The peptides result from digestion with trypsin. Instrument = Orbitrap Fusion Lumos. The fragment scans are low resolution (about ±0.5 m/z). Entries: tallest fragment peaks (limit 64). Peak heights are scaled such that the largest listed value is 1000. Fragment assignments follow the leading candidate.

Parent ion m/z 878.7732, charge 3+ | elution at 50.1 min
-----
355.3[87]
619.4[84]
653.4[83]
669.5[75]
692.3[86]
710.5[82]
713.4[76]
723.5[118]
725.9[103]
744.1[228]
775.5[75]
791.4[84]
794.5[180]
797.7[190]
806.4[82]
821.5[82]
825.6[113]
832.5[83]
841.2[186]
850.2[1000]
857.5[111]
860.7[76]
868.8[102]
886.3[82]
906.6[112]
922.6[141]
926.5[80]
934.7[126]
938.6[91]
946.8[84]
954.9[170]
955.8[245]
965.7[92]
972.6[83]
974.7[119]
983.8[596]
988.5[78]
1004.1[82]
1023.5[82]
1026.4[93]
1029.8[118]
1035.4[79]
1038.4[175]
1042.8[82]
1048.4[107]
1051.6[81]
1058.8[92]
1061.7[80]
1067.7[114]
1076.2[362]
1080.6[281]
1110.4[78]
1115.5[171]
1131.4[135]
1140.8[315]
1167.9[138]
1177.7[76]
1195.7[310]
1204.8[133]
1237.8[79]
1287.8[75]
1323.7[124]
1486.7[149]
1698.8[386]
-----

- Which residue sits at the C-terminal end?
  Arginine, i.e. R.

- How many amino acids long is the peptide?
  Length: 23 residues.

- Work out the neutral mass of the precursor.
  2633.298 Da = 3 × (m/z − 1.00728).

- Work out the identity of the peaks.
  355.3 (b3), 653.4 (y11-H2O++), 669.5 (b6), 723.5 (y5), 744.1 (y12++), 794.5 (y6), 806.4 (b15++ or b8-NH3), 841.2 (y22+++ or y14-H2O++), 850.2 (y14++), 906.6 (y15++), 922.6 (y7), 954.9 (y16++), 974.7 (y17-H2O++), 983.8 (y17++), 1023.5 (y8), 1076.2 (y19++), 1080.6 (y9), 1140.8 (y20++), 1177.7 (y10-H2O), 1195.7 (y10), 1204.8 (y21++), 1323.7 (y11), 1486.7 (y12), 1698.8 (y14)

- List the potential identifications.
  ILQEGQGPLPDYQDGTKATFHYR
How sure: high